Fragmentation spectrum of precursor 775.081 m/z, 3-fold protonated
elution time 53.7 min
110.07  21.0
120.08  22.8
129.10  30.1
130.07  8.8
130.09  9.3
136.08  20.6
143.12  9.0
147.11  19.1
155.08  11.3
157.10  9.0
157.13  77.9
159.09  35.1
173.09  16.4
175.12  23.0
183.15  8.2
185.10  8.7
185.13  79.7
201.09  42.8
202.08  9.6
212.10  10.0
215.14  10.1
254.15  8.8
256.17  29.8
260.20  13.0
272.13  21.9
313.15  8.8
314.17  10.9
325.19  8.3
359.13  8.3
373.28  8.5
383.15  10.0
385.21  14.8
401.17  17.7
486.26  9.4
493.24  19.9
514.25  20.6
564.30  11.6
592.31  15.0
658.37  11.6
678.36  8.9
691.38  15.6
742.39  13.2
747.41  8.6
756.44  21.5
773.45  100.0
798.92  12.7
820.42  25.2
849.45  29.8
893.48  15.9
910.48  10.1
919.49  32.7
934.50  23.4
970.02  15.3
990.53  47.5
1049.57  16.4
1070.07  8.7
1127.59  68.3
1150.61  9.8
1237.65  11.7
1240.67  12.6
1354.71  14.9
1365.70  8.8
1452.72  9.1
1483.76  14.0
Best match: ALAEAGLTIENIHAVEVVGSSSR
Confidence in the match: confident
PTMs: none | Formula: C99H167N29O35 | Bonds covered: 17 of 22 | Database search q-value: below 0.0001 | Neutral mass: 2322.221 Da
Peak assignments:
185.13 → b2
157.13 → a2
1127.59 → y11
990.53 → y10
201.09 → int(AE)
919.49 → y9
129.10 → int(VG-CO)
256.17 → b3
849.45 → y16^2
820.42 → y8
934.50 → y18^2
175.12 → y1
272.13 → int(AEA)
110.07 → imm H
493.24 → y5
173.09 → int(AE-CO)
691.38 → y7
970.02 → y19^2
592.31 → y6
1354.71 → y13
385.21 → b4
1483.76 → y14
742.39 → y14^2
798.92 → y15^2
1240.67 → y12
564.30 → y11^2
314.17 → int(LAE)
215.14 → int(LT)
157.10 → int(VG)
1070.07 → y21^2

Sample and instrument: Enzymatic digestion was performed using trypsin. Fragmentation was carried out by HCD.